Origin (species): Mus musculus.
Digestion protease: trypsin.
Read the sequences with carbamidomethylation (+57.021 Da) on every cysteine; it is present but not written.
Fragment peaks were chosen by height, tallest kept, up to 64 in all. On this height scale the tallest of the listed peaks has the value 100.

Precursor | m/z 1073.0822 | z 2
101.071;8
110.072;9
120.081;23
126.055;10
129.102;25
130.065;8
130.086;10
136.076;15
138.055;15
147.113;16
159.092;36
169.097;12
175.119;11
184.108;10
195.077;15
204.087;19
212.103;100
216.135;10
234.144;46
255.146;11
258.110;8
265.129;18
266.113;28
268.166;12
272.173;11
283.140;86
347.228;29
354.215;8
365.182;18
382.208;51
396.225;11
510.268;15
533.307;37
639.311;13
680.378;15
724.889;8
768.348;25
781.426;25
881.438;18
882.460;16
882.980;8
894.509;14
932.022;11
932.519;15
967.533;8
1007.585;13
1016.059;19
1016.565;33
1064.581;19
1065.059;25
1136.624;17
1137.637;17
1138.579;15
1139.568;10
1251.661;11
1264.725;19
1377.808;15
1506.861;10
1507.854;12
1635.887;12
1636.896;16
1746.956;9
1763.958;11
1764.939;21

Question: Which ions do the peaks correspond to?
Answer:
m/z 147.113: y1
m/z 234.144: y2
m/z 347.228: y3
m/z 533.307: y4
m/z 680.378: y5
m/z 781.426: y6
m/z 894.509: y7
m/z 1007.585: y8
m/z 1136.624: y9
m/z 1264.725: y10
m/z 1377.808: y11
m/z 1506.861: y12
m/z 1635.887: y13
m/z 1763.958: y14
m/z 932.022: y15^2
m/z 967.533: y16^2
m/z 1016.059: y17^2
m/z 212.103: b2
m/z 283.140: b3
m/z 382.208: b4
m/z 510.268: b5
m/z 639.311: b6
m/z 768.348: b7
m/z 881.438: b8
m/z 1138.579: b10
m/z 1251.661: b11
m/z 129.102: y1-18
m/z 130.086: y1-17
m/z 216.135: y2-18
m/z 1746.956: y14-17
m/z 195.077: b2-17
m/z 265.129: b3-18
m/z 266.113: b3-17
m/z 365.182: b4-17
m/z 724.889: b13-17^2
m/z 184.108: a2
m/z 255.146: a3
m/z 354.215: a4
m/z 1064.581: precursor-17^2
m/z 169.097: int PA
m/z 258.110: int QE
m/z 268.166: int PAV
m/z 396.225: int PAVQ
m/z 101.071: imm. Q
m/z 120.081: imm. F
m/z 159.092: imm. W
m/z 932.519: y15^2+i
m/z 1016.565: y17^2+i
m/z 1507.854: y12+i
m/z 1636.896: y13+i

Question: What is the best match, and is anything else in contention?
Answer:
* NPAVQEEIKEIITFWLSK (confident, 99%)

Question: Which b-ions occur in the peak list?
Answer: b2, b3, b4, b5, b6, b7, b8, b10 and b11.

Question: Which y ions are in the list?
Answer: y1, y2, y3, y4, y5, y6, y7, y8, y9, y10, y11, y12, y13, y14, y15, y16 and y17.

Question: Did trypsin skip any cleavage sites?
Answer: After K9; 1 in total.

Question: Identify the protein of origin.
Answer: Amino acid transporter heavy chain SLC3A1 (Slc3a1, Q91WV7), residues 288 to 305.